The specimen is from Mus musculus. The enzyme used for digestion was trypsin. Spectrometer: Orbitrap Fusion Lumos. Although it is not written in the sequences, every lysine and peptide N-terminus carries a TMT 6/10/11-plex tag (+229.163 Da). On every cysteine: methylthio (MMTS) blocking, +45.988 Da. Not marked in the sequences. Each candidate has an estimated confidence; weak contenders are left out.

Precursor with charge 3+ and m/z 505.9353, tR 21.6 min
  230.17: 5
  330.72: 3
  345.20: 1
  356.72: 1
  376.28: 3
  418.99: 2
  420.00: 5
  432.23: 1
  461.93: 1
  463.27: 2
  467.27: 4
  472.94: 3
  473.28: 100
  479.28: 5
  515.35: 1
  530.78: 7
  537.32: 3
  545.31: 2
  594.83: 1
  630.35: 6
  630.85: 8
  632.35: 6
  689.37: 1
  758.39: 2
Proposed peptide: DSLSGS(ph)QRK
ID confidence: 0.98
Elemental formula: C54[13C]8H109N16[15N]2O23P; Calculated monoisotopic mass: 1514.7860 Da; Precursor error: -1.2 ppm; Explained intensity: 73%; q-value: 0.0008; Protein match: Hamartin (Tsc1, Q9EP53); Residues: 507-515; Species: Mus musculus; Observed mass: 1514.784 Da
What each peak is: cleaved tag = 230.17 | y3^2 = 330.72 | b1 = 345.20 | y1 = 376.28 | b2 = 432.23 | prec-H3PO4^3 = 473.28 | y2-NH3 = 515.35 | y8-H3PO4^2 = 537.32 | b3 = 545.31 | b4 = 632.35 | b5 = 689.37 | b6-H3PO4 = 758.39